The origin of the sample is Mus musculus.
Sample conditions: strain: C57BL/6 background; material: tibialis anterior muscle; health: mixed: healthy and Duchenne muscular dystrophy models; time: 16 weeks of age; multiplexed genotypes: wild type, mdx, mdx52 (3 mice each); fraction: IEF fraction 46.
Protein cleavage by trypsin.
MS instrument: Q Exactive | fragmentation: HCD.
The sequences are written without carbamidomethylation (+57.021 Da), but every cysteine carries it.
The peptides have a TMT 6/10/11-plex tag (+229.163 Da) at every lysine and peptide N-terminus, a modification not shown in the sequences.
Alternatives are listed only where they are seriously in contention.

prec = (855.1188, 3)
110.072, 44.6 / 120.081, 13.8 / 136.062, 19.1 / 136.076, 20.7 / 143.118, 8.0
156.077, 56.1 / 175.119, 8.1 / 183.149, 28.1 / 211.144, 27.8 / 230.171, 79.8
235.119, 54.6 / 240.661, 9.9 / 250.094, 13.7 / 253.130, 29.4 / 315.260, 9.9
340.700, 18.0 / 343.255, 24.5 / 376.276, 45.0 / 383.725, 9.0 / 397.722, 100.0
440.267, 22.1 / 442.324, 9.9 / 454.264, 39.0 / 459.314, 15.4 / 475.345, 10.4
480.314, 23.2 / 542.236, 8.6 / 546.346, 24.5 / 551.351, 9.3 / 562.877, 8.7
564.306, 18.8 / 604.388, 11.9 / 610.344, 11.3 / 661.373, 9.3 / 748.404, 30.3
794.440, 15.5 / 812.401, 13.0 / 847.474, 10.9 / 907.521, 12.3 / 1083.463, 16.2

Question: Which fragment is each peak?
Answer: 376.276 (y1); 610.344 (y3); 812.401 (y5); 343.255 (b1); 480.314 (b2); 240.661 (b2^2); 551.351 (b3); 340.700 (b4^2); 794.440 (b5); 397.722 (b5^2); 907.521 (b6); 454.264 (b6^2); 564.306 (b8^2); 459.314 (y2-64); 546.346 (y3-64); 661.373 (y4-64); 748.404 (y5-64); 847.474 (y6-64); 315.260 (a1); 183.149 (int(PL-28)); 211.144 (int(PL)); 110.072 (imm H); 136.076 (imm Y); 230.171 (cleaved tag)

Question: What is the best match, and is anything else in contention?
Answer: IHAENLYGISDPLVSDSM(+15.99)K (99%)

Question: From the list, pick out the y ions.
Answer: y1, y3 and y5.

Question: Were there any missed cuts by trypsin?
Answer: No, none.

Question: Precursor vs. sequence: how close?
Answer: The computed m/z is 855.1208; the error is therefore -2.3 ppm.

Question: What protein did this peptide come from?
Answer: Titin (Ttn, A2ASS6), residues 18775 to 18793.